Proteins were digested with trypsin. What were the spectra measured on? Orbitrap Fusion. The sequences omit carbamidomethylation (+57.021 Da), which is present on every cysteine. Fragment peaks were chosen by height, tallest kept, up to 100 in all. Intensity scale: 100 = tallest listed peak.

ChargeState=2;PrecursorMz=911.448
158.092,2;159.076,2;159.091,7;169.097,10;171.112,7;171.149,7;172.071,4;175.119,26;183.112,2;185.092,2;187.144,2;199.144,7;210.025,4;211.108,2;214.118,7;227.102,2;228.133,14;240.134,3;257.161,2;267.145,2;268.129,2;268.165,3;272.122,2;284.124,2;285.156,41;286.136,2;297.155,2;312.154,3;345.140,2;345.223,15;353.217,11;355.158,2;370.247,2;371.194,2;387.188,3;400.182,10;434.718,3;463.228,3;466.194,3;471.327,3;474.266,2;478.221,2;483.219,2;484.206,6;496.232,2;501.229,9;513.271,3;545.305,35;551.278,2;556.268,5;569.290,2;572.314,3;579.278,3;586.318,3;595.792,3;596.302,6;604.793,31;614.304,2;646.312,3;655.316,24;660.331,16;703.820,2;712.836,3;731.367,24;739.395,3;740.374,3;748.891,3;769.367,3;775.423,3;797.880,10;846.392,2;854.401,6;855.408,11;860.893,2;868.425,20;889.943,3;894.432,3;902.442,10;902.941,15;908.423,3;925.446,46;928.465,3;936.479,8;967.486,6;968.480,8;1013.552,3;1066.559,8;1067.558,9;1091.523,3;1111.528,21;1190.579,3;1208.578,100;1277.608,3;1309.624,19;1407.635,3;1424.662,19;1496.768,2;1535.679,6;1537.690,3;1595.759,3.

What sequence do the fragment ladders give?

With a charge of 2+, the precursor at m/z 911.448 amounts to 1820.881 Da as a neutral molecule.

y ladder, starting at 19.018 for water plus a proton, read from the C-terminus:
y1 175.119: +156.101 = R
y3 345.223: +170.104 = a gap consistent with A + V, or G + L/I
y4 474.266: +129.043 = E
y5 545.305: +71.039 = A
y6 660.331: +115.026 = D
y7 731.367: +71.036 = A
y8 868.425: +137.058 = H
y9 925.446: +57.021 = G
y10 1111.528: +186.082 = W
y11 1208.578: +97.050 = P
y12 1309.624: +101.046 = T
y13 1424.662: +115.038 = D
Step from the last y ion to MH+: 397.23 = an unresolved gap

b ions in order from the N-terminus, measured from a proton (1.007):
b2 228.133: +227.126 = a gap consistent with A + R, or L/I + N, or Q + V
b3 285.156: +57.023 = G
b5 513.271: +228.115 = a gap consistent with D + L/I, or E + V
b 1091.523: +578.252 = an unresolved gap

From b 285.156, y 1424.662 and the neutral mass: 113.08 = L/I

Together the steps give <227.126>GLDTPWGHADAE<170.104>R, with each open stretch written as its mass. L stands for leucine or isoleucine, which have the same mass.

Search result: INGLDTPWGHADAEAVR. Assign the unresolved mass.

227.126 Da is IN, whose residues add up to 227.127.
170.104 Da is AV, whose residues add up to 170.106.
Calculated mass 1820.881 Da; observed 1820.881 Da.

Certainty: 99%
Identified fragments: 1208.58: y11 | 925.45: y9 | 285.16: b3 | 545.31: y5 | 604.79: y11²⁺ | 175.12: y1 | 731.37: y7 | 655.32: y12²⁺ | 1111.53: y10 | 868.43: y8 | 1424.66: y13 | 1309.62: y12 | 660.33: y6 | 902.94: parent-NH3²⁺ | 345.22: y3 | 228.13: b2 | 400.18: internal NGLD | 797.88: y15²⁺ | 902.44: parent-H2O²⁺ | 171.11: internal GL | 159.09: immonium W | 596.30: b6-H2O | 556.27: y10²⁺ | 172.07: internal NG | 1091.52: b10 | 712.84: y13²⁺ | 434.72: y8²⁺ | 908.42: y9-NH3 | 387.19: internal GLDT | 1190.58: y11-H2O | 646.31: y12-H2O²⁺ | 595.79: y11-H2O²⁺ | 769.37: y14²⁺ | 463.23: y9²⁺ | 513.27: b5 | 1407.64: y13-NH3 | 257.16: a3 | 474.27: y4 | 703.82: y13-H2O²⁺ | 846.39: y16-NH3²⁺ | 371.19: internal AEAV | 267.15: b3-H2O | 268.13: b3-NH3 | 272.12: internal AEA | 211.11: b2-NH3 | 158.09: y1-NH3 | 478.22: internal PWGH